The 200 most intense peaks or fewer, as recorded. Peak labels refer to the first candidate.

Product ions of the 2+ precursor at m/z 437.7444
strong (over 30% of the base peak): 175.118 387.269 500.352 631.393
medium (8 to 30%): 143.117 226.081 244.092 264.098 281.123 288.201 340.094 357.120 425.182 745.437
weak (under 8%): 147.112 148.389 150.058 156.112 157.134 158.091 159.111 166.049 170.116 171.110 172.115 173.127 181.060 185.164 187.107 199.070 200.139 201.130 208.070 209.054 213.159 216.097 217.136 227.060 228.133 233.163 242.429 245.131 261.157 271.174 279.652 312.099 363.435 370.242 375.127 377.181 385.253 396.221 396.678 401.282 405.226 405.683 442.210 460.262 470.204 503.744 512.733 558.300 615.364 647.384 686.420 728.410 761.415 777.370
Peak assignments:
175.118,y1 +R
288.201,y2 +L
387.269,y3 +V
500.352,y4 +I
631.393,y5 +M
745.437,y6 +N
244.092,b2 +EN
375.127,b3 +M
158.091,y1-NH3
271.174,y2-NH3
370.242,y3-NH3
728.410,y6-NH3
226.081,b2-H2O
357.120,b3-H2O
470.204,b4-H2O
216.097,a2
185.164,internal IV-CO
213.159,internal IV
217.136,internal MI-CO
245.131,internal MI
Best match: ENMIVLR - firm, 99%
Monoisotopic mass: 873.4742 Da
Mass error: +0.0 ppm
Share of listed intensity explained: 68%
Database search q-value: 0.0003
Neutral mass: 873.474 Da

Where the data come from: Sampled organism(s): Arabidopsis thaliana. The sample: strain: PSB-D cell culture; material: cell suspension culture cells. Digestion was done with trypsin. The data come from Q Exactive.